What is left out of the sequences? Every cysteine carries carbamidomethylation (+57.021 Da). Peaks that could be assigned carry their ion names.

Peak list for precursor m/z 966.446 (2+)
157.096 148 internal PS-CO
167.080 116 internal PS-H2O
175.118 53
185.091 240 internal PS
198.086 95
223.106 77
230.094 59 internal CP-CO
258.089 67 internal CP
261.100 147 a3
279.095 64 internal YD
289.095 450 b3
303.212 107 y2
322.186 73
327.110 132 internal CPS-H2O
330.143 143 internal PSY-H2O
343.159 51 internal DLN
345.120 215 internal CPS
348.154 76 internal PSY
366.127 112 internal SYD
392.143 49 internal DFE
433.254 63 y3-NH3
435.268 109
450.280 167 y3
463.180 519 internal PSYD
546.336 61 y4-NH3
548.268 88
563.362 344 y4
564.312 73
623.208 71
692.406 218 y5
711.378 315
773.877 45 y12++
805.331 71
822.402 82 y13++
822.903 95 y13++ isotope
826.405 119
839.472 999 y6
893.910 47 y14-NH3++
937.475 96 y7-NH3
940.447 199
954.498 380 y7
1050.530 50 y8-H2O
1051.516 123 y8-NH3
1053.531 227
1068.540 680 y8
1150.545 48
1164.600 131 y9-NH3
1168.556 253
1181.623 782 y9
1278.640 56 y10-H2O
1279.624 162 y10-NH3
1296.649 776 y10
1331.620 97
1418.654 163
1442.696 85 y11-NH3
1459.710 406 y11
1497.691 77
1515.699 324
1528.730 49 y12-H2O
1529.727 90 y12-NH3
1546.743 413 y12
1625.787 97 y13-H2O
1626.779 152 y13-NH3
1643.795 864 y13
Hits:
  GACPSYDLNDFELFRK (prob. 99%)
Calculated mass: 1930.8883 Da
Explained intensity: 80%
Bond coverage: 12 of 15
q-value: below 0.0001
Protein: PfkB domain protein (Fjoh_4043, A5FCM4)
Position in protein: 283-298
Species: Flavobacterium johnsoniae
Residues the ladder does not order: G1-C3, R15-K16

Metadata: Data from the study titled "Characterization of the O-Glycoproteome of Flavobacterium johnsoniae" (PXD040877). Sample source (organism): Flavobacterium johnsoniae UW101. Conditions of this sample: strain: UW101; material: soluble fraction; extract: SDS-PAGE gel bands, trypsin digest. The proteins had been digested by trypsin. The instrument was Orbitrap Fusion Lumos.